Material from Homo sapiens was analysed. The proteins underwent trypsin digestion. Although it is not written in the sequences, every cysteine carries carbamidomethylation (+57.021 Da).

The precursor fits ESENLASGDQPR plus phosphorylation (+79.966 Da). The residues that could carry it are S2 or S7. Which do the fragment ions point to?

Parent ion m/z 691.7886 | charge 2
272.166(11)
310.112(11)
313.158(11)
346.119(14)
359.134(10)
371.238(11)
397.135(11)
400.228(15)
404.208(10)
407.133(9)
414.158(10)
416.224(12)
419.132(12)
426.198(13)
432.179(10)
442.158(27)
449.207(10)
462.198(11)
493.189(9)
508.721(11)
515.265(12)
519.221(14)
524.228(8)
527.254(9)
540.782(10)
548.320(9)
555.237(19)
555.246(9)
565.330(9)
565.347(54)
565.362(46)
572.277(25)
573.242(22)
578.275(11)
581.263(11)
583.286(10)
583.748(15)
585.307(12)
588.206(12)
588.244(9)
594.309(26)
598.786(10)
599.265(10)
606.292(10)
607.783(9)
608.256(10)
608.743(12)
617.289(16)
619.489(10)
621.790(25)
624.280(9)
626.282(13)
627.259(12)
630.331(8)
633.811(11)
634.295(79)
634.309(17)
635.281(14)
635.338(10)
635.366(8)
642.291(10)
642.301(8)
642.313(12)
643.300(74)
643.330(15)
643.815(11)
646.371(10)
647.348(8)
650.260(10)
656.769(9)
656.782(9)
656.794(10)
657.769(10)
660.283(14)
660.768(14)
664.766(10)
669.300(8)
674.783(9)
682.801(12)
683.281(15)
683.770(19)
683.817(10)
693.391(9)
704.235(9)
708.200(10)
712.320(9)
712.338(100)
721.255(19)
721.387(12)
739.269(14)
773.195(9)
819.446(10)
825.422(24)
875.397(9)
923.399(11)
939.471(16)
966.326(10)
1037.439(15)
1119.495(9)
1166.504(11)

The site of modification is S7; the peptide is ESENLAS[+79.9663]GDQPR. For b5 at 573.242, y10(2+) at 583.748 and y9 at 1037.439, S7 gives a match and placement on S2 gives none.

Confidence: highly likely, 90%
Matched peaks: {"y3": 400.228, "y4": 515.265, "y5": 572.277, "y6": 739.269, "y8": 923.399, "y8(2+)": 462.198, "y9": 1037.439, "y9(2+)": 519.221, "y10": 1166.504, "y10(2+)": 583.748, "y11(2+)": 627.259, "b3": 346.119, "b5": 573.242, "y5-17": 555.246, "y6-18": 721.255, "y7-98": 712.338, "y8-98": 825.422, "y9-98": 939.471, "y11-98(2+)": 578.275, "b4-18": 442.158, "b5-18": 555.237, "b6-18": 626.282, "b9-17": 966.326, "precursor-17(2+)": 683.281}